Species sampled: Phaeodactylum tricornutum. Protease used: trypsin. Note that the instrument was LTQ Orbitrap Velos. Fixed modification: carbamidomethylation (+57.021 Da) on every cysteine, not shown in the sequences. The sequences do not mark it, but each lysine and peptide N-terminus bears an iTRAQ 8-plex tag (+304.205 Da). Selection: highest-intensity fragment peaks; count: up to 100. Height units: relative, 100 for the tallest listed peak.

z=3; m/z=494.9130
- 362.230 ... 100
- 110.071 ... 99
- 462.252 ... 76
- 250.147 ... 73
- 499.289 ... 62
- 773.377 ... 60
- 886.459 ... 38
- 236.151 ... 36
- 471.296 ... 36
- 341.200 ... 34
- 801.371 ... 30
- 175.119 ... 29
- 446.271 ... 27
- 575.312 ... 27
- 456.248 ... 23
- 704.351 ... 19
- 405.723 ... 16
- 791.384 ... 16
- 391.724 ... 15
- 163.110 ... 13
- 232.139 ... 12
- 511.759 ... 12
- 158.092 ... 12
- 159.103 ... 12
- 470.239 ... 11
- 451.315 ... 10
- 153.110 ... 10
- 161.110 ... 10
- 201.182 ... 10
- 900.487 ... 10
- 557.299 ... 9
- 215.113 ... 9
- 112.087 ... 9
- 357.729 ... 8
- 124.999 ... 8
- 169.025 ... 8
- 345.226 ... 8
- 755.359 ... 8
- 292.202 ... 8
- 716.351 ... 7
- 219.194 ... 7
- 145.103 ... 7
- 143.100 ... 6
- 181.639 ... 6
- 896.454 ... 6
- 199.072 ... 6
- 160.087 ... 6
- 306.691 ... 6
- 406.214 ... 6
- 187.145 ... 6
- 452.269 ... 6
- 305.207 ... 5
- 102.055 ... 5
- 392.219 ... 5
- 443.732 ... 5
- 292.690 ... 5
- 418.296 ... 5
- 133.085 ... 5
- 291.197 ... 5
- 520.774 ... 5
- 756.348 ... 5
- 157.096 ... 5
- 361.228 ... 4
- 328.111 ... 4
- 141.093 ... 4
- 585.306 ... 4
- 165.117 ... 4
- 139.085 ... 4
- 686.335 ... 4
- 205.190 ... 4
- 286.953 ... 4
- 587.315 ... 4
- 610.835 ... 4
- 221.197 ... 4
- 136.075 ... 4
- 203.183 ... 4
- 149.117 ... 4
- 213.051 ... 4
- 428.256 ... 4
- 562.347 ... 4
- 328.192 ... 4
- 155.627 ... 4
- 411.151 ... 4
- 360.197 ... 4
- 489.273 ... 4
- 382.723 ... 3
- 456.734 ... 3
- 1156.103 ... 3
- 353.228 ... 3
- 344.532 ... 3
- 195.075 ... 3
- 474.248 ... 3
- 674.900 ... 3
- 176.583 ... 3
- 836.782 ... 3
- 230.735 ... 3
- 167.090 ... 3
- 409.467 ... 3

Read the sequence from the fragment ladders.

The precursor, m/z 494.9130 with charge state 3+, has neutral mass 1481.717 Da.

The y ladder begins at 19.018 (water plus a proton) and is read from the C-terminus:
y1 175.119: +156.101 = R
y2 232.139: +57.020 = G
y3 345.226: +113.087 = L/I
y4 446.271: +101.045 = T
y5 575.312: +129.041 = E
y6 704.351: +129.039 = E
The last y ion falls 778.37 short of MH+, which corresponds to residues not identified by this step

b ladder as read from the N-terminus, with a proton (1.007) as the base:
b1 362.230: +361.223 = G with the terminal +304.21
b2 499.289: +137.059 = H

From b 499.289, y 704.351 and the neutral mass: 280.09 = residues not identified by this step

That gives GH{280.09}EETLGR; these steps do not settle the rest. L stands for leucine or isoleucine, which have the same mass.

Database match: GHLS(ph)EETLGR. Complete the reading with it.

- LS(ph): calculated 280.082, observed 280.09
Peptide mass: 1481.718 Da (calculated).

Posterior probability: 0.99
Peak identities:
- 362.230: b1
- 110.071: immonium H
- 462.252: precursor-98^3+
- 250.147: b2^2+
- 499.289: b2
- 773.377: y7-98
- 886.459: y8-98
- 471.296: a2
- 341.200: b4-98^2+
- 175.119: y1
- 446.271: y4
- 575.312: y5
- 704.351: y6
- 405.723: b5-98^2+
- 232.139: y2
- 158.092: y1-17
- 470.239: b6-98^2+
- 557.299: y5-18
- 215.113: y2-17
- 112.087: immonium R-17
- 345.226: y3
- 306.691: b3^2+
- 102.055: immonium E
- 443.732: y8-98^2+
- 520.774: b7-98^2+
- 686.335: y6-18
- 428.256: y4-18
- 328.192: y3-17